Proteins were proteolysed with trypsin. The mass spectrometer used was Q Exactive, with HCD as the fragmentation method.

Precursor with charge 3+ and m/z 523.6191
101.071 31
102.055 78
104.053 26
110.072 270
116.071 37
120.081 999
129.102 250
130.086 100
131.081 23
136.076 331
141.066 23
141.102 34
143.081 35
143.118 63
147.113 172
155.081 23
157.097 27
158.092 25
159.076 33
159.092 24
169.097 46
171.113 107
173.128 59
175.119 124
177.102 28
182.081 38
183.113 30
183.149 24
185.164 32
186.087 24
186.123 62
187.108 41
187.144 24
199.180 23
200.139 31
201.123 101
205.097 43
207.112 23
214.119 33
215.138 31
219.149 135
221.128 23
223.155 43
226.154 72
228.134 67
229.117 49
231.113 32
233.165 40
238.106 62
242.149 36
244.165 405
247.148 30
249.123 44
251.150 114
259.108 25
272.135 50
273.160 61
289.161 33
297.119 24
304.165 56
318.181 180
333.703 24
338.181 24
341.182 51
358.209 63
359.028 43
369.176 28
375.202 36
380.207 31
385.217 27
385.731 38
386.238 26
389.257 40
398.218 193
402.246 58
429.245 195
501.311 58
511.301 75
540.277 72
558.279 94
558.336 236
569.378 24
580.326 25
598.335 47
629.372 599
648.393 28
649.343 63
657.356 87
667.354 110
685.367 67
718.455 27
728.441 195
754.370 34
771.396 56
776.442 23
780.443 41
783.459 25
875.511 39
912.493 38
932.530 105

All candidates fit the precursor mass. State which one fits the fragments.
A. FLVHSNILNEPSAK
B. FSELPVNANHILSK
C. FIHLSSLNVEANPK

(C)
Count of matched b and y ions: 1 for A, 1 for B and 11 for C.

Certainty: 99%
Peak identities: 102.055 [imm. E], 110.072 [imm. H], 120.081 [imm. F], 129.102 [y1-H2O], 130.086 [y1-NH3], 147.113 [y1], 158.092 [int. AN-CO], 173.128 [int. LS-CO], 183.113 [int. LS-H2O], 186.087 [int. AN], 186.123 [int. NV-CO], 200.139 [int. LN-CO], 201.123 [int. LS], 214.119 [int. NV], 223.155 [int. IH-CO], 226.154 [y2-H2O], 228.134 [int. LN], 229.117 [int. VE], 233.165 [a2], 244.165 [y2], 247.148 [b4-H2O^2], 251.150 [int. IH], 338.181 [int. HLS], 341.182 [y3-NH3], 358.209 [y3], 380.207 [b3-H2O], 398.218 [b3], 429.245 [y4], 511.301 [b4], 540.277 [y5-H2O], 580.326 [b5-H2O], 598.335 [b5], 657.356 [y6], 667.354 [b6-H2O], 685.367 [b6], 754.370 [y7-NH3], 771.396 [y7], 780.443 [b7-H2O], 912.493 [b8]